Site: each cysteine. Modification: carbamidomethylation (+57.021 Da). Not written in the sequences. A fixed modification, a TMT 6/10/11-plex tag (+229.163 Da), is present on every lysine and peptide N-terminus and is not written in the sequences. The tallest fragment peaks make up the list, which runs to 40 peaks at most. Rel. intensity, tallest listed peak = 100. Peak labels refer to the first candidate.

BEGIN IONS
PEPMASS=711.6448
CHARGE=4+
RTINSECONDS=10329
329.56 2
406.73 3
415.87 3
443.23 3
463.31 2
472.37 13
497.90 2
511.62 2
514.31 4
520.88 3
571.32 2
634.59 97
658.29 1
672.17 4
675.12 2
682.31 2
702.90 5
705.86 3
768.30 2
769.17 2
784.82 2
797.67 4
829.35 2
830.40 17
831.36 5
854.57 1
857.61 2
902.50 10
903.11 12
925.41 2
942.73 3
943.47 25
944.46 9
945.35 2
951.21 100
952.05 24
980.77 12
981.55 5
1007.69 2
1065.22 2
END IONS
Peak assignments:
m/z 443.23: b3+
m/z 472.37: b9++
m/z 514.31: b4+
m/z 571.32: b5+
m/z 634.59: y18+++ or y11++
m/z 702.90: b14++
m/z 769.17: y14++
m/z 797.67: y15++
m/z 830.40: b8+
m/z 831.36: b8+ iso1
m/z 902.50: y17++ or b18++
m/z 943.47: b9+
m/z 944.46: b9+ iso1
m/z 951.21: y18++
Interpretation: AAAAGSGDLPPLGPATLLALCVQHSAR (0.90)
Modifications: only the fixed ones; Molecular formula: C121[13C]4H208N35[15N]O37S; Calculated mass: 2842.5326 Da; Mass error: +6.1 ppm; Cleavages seen: 8 of 26; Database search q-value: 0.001; Organism: Homo sapiens; Measured neutral mass: 2842.550 Da; Residues the ladder does not order: A1-A3, S6-D8, P10-L12, A15-R27

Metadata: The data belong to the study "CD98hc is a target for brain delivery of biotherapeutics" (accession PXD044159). The sample was taken from Homo sapiens. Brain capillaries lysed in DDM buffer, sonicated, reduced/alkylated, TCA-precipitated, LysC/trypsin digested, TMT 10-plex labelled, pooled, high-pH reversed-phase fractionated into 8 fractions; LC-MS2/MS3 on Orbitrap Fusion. Proteins were digested with trypsin. The spectra come from Orbitrap Fusion, and fragmentation was by CID. The fragment scans are low resolution (about ±0.5 m/z).